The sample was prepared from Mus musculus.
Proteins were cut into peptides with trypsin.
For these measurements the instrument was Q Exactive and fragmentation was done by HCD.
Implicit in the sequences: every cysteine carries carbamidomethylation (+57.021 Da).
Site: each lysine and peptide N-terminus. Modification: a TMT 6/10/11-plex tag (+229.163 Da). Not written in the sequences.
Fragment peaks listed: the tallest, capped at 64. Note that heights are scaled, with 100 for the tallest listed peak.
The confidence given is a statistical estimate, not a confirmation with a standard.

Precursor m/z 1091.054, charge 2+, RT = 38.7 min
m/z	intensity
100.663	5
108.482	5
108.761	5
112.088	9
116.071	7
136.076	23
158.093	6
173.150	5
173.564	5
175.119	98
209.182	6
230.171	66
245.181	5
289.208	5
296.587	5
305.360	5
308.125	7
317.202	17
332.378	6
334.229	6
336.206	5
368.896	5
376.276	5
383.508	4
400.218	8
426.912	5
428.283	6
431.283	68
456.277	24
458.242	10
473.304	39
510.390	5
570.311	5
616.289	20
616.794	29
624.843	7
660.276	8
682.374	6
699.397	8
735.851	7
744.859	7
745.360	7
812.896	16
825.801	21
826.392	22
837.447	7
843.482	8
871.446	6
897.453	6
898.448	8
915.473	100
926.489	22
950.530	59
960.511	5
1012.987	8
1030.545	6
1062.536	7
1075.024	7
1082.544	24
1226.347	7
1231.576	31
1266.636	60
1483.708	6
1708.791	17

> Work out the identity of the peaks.
175.119 [y1] | 837.447 [y7] | 950.530 [y8] | 1266.636 [y12] | 1708.791 [y16] | 317.202 [b1] | 473.304 [b2] | 699.397 [b4] | 915.473 [b6] | 1231.576 [b10] | 616.289 [b10^2+] | 744.859 [b13^2+] | 826.392 [b14^2+] | 158.093 [y1-NH3] | 400.218 [y3-NH3] | 456.277 [b2-NH3] | 682.374 [b4-NH3] | 898.448 [b6-NH3] | 735.851 [b13-H2O^2+] | 289.208 [a1] | 1082.544 [p-NH3^2+] | 308.125 [int(SGY)] | 112.088 [immonium R-NH3] | 136.076 [immonium Y] | 230.171 [intact tag] | 616.794 [b10^2+ 13C] | 745.360 [b13^2+ 13C]

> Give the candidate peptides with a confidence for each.
1. SRPETDGGSDISGYIIER (99%)

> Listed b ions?
b1, b2, b4, b6, b10, b13 and b14.

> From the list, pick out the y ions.
y1, y7, y8, y12 and y16.

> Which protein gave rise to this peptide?
Titin (Ttn, A2ASS6), residues 27793 to 27810.